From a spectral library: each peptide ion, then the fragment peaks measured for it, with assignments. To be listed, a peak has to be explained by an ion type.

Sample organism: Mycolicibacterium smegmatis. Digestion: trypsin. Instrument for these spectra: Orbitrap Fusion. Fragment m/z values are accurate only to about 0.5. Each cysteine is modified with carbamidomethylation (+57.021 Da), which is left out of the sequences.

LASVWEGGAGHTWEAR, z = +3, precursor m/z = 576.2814
157.08 55 a_2 or y_1-H2O
159.07 100 immonium W
175.10 32 y_1
185.17 43 b_2
246.13 30 y_2
254.12 17 b_3-H2O
272.09 26 b_3
464.73 16 b_10²⁺ or y_8²⁺
483.74 19 y_9-H2O²⁺
561.21 26 y_4
585.82 21 y_11²⁺
662.26 34 y_5
679.02 19 y_12²⁺
799.31 14 y_6
856.43 17 y_7
1041.46 27 y_10
1170.50 33 y_11
Conf.: 0.99

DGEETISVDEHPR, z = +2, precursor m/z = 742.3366
173.09 16 b_2
175.08 15 y_1
272.12 28 y_2
284.10 7 b_3-H2O
302.17 32 b_3
409.26 25 y_3
413.18 6 b_4-H2O
420.13 6 y_7²⁺
431.19 8 b_4
476.76 5 y_8²⁺
514.08 20 b_5-H2O
532.22 8 b_5
538.27 28 y_4
539.21 10 y_4+i
653.31 38 y_5
752.42 26 y_6
822.39 7 y_7-NH3
839.36 100 y_7
840.31 32 y_7+i
952.50 35 y_8
953.39 9 y_8+i
1053.64 25 y_9
1054.59 15 y_9+i
Conf.: 0.99

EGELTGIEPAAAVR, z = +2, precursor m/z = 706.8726
159.14 57 a_2
169.03 33 b_2-H2O
175.07 41 y_1
187.02 38 b_2
288.16 19 a_3
316.07 25 b_3
345.21 16 y_3
411.09 15 b_4-H2O
416.26 16 y_4
512.26 18 b_5-H2O
584.35 77 y_6
585.29 31 y_6+i
713.40 62 y_7
714.39 18 y_7+i
826.47 23 y_8
883.54 100 y_9
884.57 18 y_9+i
984.57 63 y_10
985.64 25 y_10+i
Conf.: 0.99

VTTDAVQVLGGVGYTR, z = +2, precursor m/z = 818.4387
136.04 8 immonium Y
173.06 18 a_2
175.09 13 y_1
183.12 11 b_2-H2O
201.17 16 b_2
389.23 34 a_4
417.22 15 b_4
439.21 14 y_3
470.20 27 b_5-H2O
488.24 29 b_5
496.30 30 y_4
569.39 11 b_6-H2O
652.43 23 y_6
653.48 8 y_6+i
697.41 10 b_7-H2O
709.38 93 y_7
710.38 20 y_7+i
715.41 14 b_7
814.38 8 b_8
822.48 91 y_8
823.53 17 y_8+i
921.56 65 y_9
922.55 15 y_9+i
1031.55 10 y_10-H2O
1032.57 13 y_10-NH3
1049.59 100 y_10
1050.53 31 y_10+i
1148.64 33 y_11
1149.66 15 y_11+i
1219.66 19 y_12
1435.84 11 y_14
Conf.: 0.99